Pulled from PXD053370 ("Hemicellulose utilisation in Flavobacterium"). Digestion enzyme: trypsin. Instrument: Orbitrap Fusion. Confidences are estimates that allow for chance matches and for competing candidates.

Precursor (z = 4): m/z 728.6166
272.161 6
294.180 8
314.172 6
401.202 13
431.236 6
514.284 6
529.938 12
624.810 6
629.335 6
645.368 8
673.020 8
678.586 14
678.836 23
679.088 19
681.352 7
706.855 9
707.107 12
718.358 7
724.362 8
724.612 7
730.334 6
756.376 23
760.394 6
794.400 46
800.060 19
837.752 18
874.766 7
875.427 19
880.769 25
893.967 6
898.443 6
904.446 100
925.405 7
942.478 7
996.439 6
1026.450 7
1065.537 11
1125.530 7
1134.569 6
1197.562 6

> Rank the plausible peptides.
1) SLAELMHEDVAKPEITGSKDDLTHFK	high, 99%

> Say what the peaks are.
272.161: b3+; 294.180: y2+; 314.172: int. LAE; 401.202: b4+; 431.236: y3+; 514.284: b5+; 529.938: y14+++; 624.810: y11++; 629.335: y17+++; 645.368: y5+; 678.586: y24++++; 678.836: y24++++ iso1; 679.088: y24++++ iso2; 681.352: y12++; 706.855: y25++++; 707.107: y25++++ iso1; 724.362: prec-NH3++++; 724.612: prec-NH3++++ iso1; 760.394: y6+; 794.400: y14++; 800.060: y21+++; 837.752: y22+++; 875.427: y7+; 880.769: y23+++; 893.967: y16++; 904.446: y24+++; 1026.450: b9+; 1065.537: y19++; 1125.530: b10+